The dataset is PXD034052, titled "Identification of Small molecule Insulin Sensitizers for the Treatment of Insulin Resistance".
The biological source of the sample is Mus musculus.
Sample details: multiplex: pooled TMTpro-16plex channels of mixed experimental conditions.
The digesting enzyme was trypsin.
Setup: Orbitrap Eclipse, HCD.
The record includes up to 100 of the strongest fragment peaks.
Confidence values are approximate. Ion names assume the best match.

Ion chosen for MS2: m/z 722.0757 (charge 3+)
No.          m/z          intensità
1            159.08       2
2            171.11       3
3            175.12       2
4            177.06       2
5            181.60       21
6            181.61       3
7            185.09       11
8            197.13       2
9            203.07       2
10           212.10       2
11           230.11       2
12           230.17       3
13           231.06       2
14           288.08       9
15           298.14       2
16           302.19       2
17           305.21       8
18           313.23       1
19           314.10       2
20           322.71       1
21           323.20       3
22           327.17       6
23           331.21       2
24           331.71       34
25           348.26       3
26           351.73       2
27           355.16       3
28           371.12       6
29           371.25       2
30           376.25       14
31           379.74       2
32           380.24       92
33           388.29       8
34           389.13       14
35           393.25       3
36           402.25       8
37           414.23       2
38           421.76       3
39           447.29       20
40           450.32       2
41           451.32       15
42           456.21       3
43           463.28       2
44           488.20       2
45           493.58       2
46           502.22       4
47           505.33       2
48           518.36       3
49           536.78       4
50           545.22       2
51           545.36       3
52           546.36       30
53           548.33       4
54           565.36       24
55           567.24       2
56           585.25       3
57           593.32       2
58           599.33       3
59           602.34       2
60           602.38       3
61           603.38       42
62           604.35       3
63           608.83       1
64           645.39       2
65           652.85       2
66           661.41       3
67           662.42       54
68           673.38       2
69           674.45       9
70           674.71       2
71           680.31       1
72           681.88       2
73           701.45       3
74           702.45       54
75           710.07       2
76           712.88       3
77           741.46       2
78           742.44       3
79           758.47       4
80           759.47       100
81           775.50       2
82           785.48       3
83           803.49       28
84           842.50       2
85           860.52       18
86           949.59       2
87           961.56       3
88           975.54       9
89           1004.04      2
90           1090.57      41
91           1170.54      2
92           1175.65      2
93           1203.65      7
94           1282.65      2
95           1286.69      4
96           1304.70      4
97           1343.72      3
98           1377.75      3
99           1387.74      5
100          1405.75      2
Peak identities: [(451.32, "y1 +K(+304.21)"), (565.36, "y2 +N"), (662.42, "y3 +P"), (331.71, "y3++"), (759.47, "y4 +P"), (380.24, "y4++"), (961.56, "y6 +TT"), (652.85, "y9++ +N(+0.98)DI"), (376.25, "b1 +(+304.21)-A"), (447.29, "b2 +A"), (546.36, "b3 +V"), (603.38, "b4 +G"), (702.45, "b5 +V"), (803.49, "b6 +T"), (860.52, "b7 +G"), (975.54, "b8 +N(+0.98)"), (1090.57, "b9 +D"), (1203.65, "b10 +I"), (1304.70, "b11 +T"), (1405.75, "b12 +T"), (548.33, "y2-NH3"), (645.39, "y3-NH3"), (323.20, "y3-NH3++"), (741.46, "y4-H2O"), (742.44, "y4-NH3"), (421.76, "y5-H2O++"), (1343.72, "y10-H2O"), (785.48, "b6-H2O"), (842.50, "b7-H2O"), (1286.69, "b11-H2O"), (1387.74, "b12-H2O"), (348.26, "a1"), (518.36, "a3"), (674.45, "a5"), (775.50, "a6"), (1175.65, "a10"), (1377.75, "a12"), (159.08, "TG internal"), (171.11, "AV internal"), (203.07, "N(+0.98)D-CO internal"), (212.10, "PN internal"), (231.06, "N(+0.98)D internal"), (288.08, "GN(+0.98)D internal"), (389.13, "TGN(+0.98)D internal"), (305.21, "intact tag")]
Best candidate: (+304.21)-AAVGVTGN(+0.98)DITTPPNK(+304.21)
Assignment confidence: more likely than not, 75%
Observed mass: 2163.205 Da